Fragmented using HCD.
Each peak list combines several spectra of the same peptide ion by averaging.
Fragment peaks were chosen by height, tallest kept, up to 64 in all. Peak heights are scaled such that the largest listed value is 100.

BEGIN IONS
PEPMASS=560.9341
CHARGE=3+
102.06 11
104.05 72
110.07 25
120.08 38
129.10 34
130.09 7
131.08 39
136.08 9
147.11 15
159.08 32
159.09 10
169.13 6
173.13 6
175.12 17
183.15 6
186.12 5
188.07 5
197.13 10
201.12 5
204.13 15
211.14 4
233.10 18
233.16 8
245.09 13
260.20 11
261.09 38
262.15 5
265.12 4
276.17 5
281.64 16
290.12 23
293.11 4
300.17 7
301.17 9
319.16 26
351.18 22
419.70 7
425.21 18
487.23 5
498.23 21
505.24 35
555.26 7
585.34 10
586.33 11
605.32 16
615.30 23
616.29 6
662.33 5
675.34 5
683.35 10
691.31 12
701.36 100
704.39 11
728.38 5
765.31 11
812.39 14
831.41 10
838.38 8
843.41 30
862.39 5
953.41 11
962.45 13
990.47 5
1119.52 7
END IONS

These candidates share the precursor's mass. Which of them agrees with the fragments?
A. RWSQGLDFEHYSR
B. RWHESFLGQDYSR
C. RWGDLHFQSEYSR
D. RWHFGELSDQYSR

Final answer: A, RWSQGLDFEHYSR.

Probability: 99%
What each peak is: y(1)+ at 175.12; y(2)+ at 262.15; y(3)+ at 425.21; y(4)++ at 281.64; y(5)+ at 691.31; y(6)+ at 838.38; y(6)++ at 419.70; y(7)+ at 953.41; b(5)+ at 615.30; b(6)+ at 728.38; b(7)+ at 843.41; b(8)+ at 990.47; b(9)+ at 1119.52; b(8)-NH3++ at 487.23; parent-NH3+++ at 555.26; imm E at 102.06; imm H at 110.07; imm F at 120.08; imm Y at 136.08; imm W at 159.09; b(5)+ isotope at 616.29